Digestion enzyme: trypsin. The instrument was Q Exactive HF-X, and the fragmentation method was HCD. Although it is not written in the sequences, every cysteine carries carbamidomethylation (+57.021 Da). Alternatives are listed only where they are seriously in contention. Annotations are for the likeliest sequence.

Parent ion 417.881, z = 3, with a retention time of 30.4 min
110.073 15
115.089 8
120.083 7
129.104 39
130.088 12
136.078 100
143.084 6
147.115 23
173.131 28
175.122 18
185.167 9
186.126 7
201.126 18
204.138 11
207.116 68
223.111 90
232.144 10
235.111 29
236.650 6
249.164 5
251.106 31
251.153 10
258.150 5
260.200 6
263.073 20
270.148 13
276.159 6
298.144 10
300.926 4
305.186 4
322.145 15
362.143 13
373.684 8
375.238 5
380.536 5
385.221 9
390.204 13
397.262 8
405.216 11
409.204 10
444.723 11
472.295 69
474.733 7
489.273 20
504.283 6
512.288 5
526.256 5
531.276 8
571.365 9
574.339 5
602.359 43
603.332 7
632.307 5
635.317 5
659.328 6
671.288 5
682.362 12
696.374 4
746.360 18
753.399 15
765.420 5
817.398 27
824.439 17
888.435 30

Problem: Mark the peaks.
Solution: 147.115 y(1) | 260.200 y(2) | 397.262 y(3) | 512.288 y(4) | 659.328 y(5) | 746.360 y(6) | 373.684 y(6)++ | 817.398 y(7) | 409.204 y(7)++ | 888.435 y(8) | 444.723 y(8)++ | 526.256 y(9)++ | 201.126 b(2) | 129.104 y(1)-H2O | 130.088 y(1)-NH3 | 682.362 y(6)-CH4SO | 753.399 y(7)-CH4SO | 824.439 y(8)-CH4SO | 173.131 a(2) | 322.145 int. SYA | 110.073 imm(H) | 136.078 imm(Y)

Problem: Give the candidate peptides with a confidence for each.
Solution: {"ISYAASM[+15.9949]DHLK": "99%"}
Probable co-eluting peptide: M[+15.9949]DVPTVR/2 at m/z 417.22, with 175.122 y(1) | 263.073 b(2) | 362.143 b(3) | 375.238 y(3) | 472.295 y(4) | 571.365 y(5)